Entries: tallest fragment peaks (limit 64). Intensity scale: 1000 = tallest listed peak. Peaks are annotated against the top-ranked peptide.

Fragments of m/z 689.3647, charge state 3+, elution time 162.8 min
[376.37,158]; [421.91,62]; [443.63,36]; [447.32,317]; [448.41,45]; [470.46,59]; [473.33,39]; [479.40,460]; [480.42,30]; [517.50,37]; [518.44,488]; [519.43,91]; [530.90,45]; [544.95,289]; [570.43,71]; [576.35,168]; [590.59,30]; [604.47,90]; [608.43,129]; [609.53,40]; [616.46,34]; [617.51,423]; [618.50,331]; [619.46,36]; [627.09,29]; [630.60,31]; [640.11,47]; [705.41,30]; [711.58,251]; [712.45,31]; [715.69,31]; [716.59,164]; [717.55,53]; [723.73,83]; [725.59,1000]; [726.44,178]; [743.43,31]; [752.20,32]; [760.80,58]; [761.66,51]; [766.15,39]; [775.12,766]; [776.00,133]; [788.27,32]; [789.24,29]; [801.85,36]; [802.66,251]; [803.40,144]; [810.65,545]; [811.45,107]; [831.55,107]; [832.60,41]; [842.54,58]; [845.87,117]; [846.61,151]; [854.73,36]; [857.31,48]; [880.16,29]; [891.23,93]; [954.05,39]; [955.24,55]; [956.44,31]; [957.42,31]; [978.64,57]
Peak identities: y1 +K(tmt) (376.37), y2 +A (447.32), y3 +A (518.44), y4 +V (617.51), y5 +V (716.59), y6 +D (831.55), y7 +F (978.64), b3 +(tmt)-YNT (608.43), b4 +P (705.41), b5 +H (842.54), b7++ +DM (544.95), b10++ +FDV (725.59), b11++ +V (775.12), b12++ +A (810.65), b13++ +A (845.87), a2 (479.40), y2 iso1 (448.41), y3 iso1 (519.43), b3 iso1 (609.53), y5 iso1 (717.55), y6 iso1 (832.60)
Proposed peptide: (tmt)-YNTPHDMFDVVAAK(tmt)
Probability correct: 0.99
PTMs: a TMT 6/10/11-plex tag on the N-terminus and a TMT 6/10/11-plex tag on K14
Monoisotopic mass: 2065.0708 Da
Bonds covered: 10 of 13
Taxon: Mus musculus
Observed mass: 2065.072 Da
Order not shown by the fragments: Y1-T3, D6-M7

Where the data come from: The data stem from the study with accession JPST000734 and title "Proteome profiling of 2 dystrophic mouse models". The sample derives from Mus musculus. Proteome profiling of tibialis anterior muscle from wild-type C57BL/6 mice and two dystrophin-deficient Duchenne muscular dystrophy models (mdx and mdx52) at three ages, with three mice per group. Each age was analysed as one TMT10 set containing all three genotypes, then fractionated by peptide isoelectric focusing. Conditions of this sample: strain: C57BL/6 background; material: tibialis anterior muscle; health: mixed: healthy and Duchenne muscular dystrophy models; time: 16 weeks of age; multiplexed genotypes: wild type, mdx, mdx52 (3 mice each). Protease used: trypsin. Mass spectrometer: Q Exactive. Fragmentation method: CID. Fragment m/z values are accurate only to about 0.5.